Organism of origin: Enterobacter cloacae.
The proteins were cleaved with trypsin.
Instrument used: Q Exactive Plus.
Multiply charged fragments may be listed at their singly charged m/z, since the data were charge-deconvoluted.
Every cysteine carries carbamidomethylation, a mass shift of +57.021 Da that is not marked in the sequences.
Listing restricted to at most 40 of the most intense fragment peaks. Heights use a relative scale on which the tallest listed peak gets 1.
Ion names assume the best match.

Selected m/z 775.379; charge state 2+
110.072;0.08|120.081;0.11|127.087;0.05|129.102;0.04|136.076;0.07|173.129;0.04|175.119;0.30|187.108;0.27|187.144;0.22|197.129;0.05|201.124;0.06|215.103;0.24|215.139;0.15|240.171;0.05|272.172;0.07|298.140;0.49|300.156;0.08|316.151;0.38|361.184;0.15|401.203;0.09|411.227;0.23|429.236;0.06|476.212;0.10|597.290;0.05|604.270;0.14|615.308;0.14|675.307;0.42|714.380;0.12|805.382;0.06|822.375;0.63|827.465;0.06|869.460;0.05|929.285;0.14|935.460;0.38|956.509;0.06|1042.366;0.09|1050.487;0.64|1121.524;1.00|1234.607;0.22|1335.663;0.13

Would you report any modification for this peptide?
None to report.

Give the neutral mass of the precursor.
1548.743 Da, found by subtracting 1.00728 from the m/z and multiplying the difference by 2.

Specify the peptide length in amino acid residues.
14 amino acid residues.

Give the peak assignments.
y1+ 175.119; y3+ 361.184; y4+ 476.212; y5+ 604.270; y6+ 675.307; y7+ 822.375; y8+ 935.460; y9+ 1050.487; y10+ 1121.524; y11+ 1234.607; y12+ 1335.663; b2+ 215.103; b3+ 316.151; b4+ 429.236; b3-H2O+ 298.140; b4-H2O+ 411.227; b6-H2O+ 597.290; a2+ 187.108; internal VT-CO 173.129; internal TI-CO 187.144; internal TI-H2O 197.129; internal VT 201.124; internal TI 215.139; internal IAD 300.156; internal TIAD 401.203; immonium F 120.081

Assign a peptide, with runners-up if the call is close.
  DVTIADLFAQDADR, 99%

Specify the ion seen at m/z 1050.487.
m/z 1050.487 = y9+; the last 9 residues (DLFAQDADR), charge 1+.